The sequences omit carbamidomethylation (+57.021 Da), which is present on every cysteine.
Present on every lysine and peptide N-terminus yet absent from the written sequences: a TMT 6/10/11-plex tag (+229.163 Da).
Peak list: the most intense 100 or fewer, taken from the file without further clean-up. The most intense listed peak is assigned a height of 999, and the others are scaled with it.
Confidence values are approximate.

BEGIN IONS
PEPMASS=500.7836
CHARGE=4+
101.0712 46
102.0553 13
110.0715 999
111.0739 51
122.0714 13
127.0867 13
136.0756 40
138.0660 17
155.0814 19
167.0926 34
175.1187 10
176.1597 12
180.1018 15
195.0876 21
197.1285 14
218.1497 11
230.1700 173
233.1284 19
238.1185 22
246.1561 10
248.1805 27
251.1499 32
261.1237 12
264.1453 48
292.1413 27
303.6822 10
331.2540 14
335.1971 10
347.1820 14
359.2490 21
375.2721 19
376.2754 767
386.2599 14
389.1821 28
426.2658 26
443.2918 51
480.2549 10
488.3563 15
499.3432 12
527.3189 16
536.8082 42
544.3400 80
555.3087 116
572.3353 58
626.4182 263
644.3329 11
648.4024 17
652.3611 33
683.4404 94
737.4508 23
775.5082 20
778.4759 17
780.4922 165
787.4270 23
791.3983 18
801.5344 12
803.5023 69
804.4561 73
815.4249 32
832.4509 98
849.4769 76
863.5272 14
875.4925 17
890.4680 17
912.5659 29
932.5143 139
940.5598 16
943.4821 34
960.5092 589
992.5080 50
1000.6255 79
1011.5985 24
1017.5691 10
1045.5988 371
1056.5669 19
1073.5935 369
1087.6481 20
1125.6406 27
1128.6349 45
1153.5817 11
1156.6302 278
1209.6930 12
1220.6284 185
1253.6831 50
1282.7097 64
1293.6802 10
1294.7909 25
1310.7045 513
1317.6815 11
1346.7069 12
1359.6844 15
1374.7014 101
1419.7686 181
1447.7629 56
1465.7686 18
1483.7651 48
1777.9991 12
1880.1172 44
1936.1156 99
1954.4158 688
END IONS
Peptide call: GREPYQIM(ox)PGHIK (99%)
Formula: C84[13C]8H148N22[15N]2O23S
Calculated monoisotopic mass: 1999.1079 Da
Mass error: -1.3 ppm
Matched intensity: 74%
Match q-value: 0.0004
Source protein: UDP-N-acetylmuramoyl-L-alanyl-D-glutamate--L-lysine ligase (murE, P65479)
Residues: 458-470
Taxon: Staphylococcus aureus
Ion assignments:
imm(H) 110.0715
y1 376.2754
b6 960.5092
b10-CH4SO 1310.7045
a7 1045.5988
b7 1073.5935
b8-CH4SO 1156.6302
y3 626.4182
b8 1220.6284
tag ion 230.1700
y5 780.4922
a6 932.5143
b3-NH3 555.3087
b10 1374.7014
b5 832.4509
y4 683.4404
a3 544.3400
a5 804.4561
b3 572.3353
b11-CH4SO 1447.7629
imm(H) iso1 111.0739
b2 443.2918
b9-CH4SO 1253.6831
imm(Q) 101.0712
imm(Y) 136.0756
b6-NH3 943.4821
internal-GH-CO 167.0926
b4-NH3 652.3611
internal-HI 251.1499
b5-NH3 815.4249
internal-PYQ 389.1821
internal-PGH 292.1413
b2-NH3 426.2658
y1-NH3 359.2490
internal-GH 195.0876
b7-NH3 1056.5669
internal-PY-CO 233.1284
internal-PG 155.0814
y6-CH4SO 863.5272
internal-PG-CO 127.0867
imm(E) 102.0553
internal-PY 261.1237
a10 1346.7069
b9 1317.6815
b4²⁺ 335.1971

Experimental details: The sample comes from Staphylococcus aureus. Sample conditions: tmt mix: ticagrelor doses and temperatures (2D thermal proteome profiling). The protease here was trypsin. Source instrument: Q Exactive.